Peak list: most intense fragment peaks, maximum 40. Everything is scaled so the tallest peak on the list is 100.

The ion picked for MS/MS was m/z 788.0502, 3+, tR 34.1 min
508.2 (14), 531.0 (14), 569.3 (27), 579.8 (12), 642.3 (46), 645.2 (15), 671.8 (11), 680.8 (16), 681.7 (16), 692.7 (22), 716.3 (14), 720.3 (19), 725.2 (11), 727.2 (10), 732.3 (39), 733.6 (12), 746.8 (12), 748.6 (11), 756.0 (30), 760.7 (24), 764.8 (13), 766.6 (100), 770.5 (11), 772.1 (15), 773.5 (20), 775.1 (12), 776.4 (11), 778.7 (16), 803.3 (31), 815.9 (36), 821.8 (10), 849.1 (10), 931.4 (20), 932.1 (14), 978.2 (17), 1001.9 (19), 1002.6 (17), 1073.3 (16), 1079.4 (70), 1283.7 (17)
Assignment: [+229.1629]-MM[+15.9949]PDEETPLAAQAYGLSHR (0.75) or [+229.1629]-M[+15.9949]MPDEETPLAAQAYGLSHR (0.25)
These differ only in where the modification sits.
Protein's organism: Mus musculus; Measured neutral mass: 2361.129 Da
Identified fragments for the leading candidate:
508.2 14 b2
531.0 14 ?
569.3 27 y5
579.8 12 ?
642.3 46 y12^2+
645.2 15 b9^2+
671.8 11 b10-18^2+
680.8 16 b10^2+
681.7 16 ?
692.7 22 y13^2+
716.3 14 b11^2+
720.3 19 b4
725.2 11 ?
727.2 10 ?
732.3 39 y6
733.6 12 ?
746.8 12 ?
748.6 11 ?
756.0 30 ?
760.7 24 ?
764.8 13 ?
766.6 100 ?
770.5 11 ?
772.1 15 ?
773.5 20 ?
775.1 12 ?
776.4 11 ?
778.7 16 ?
803.3 31 y7
815.9 36 b13^2+
821.8 10 y15^2+
849.1 10 b5
931.4 20 y8
932.1 14 ?
978.2 17 b6
1001.9 19 y18^2+
1002.6 17 y9
1073.3 16 y10
1079.4 70 b7
1283.7 17 y12

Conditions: The analysed material came from Mus musculus. The sample: material: liver; strain: Collaborative Cross inbred strains (mixed); mixed: 10 Collaborative Cross mice of both sexes plus pooled reference channel. The proteins underwent trypsin digestion. Which instrument and fragmentation? Orbitrap Fusion Lumos and CID. Fragments were measured at unit resolution, so match them within 0.5 m/z.